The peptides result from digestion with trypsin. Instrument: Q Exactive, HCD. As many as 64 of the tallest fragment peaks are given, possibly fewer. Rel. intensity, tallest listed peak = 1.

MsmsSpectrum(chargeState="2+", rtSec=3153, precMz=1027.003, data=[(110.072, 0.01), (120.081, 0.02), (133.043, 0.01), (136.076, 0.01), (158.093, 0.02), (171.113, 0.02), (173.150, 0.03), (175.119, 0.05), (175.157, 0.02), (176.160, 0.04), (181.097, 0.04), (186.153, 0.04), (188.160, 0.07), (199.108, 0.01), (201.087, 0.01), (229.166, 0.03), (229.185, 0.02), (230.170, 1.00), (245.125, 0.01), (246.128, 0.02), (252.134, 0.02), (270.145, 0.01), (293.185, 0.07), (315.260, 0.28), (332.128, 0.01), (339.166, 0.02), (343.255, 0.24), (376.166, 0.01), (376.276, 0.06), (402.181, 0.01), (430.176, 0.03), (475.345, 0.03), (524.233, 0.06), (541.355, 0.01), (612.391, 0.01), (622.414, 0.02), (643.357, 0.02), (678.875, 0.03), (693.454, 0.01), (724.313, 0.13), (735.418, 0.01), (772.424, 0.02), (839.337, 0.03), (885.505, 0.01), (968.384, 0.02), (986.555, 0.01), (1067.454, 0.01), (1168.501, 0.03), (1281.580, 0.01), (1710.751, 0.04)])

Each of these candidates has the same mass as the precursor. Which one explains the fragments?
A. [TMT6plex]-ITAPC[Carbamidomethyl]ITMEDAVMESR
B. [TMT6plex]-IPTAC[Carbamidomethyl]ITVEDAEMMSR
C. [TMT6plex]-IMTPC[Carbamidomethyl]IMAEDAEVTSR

B
Matching the b and y ions to the spectrum gives 10 for A, 15 for B and 3 for C.

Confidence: near certain, 99%
Matched peaks: intact tag 230.170, a1 315.260, b1 343.255, y6 724.313, y4 524.233, y1 175.119, y15 1710.751, y7 839.337, internal PTAC[Carbamidomethyl] 430.176, y10 1168.501, b5 772.424, internal PTA-H2O 252.134, y8 968.384, y1-NH3 158.093, y2-NH3 245.125, b6 885.505, immonium C(cam) 133.043, internal PTA 270.145, b4 612.391, y3-NH3 376.166, y9 1067.454, b7 986.555, b3 541.355, internal AEM 332.128, y11 1281.580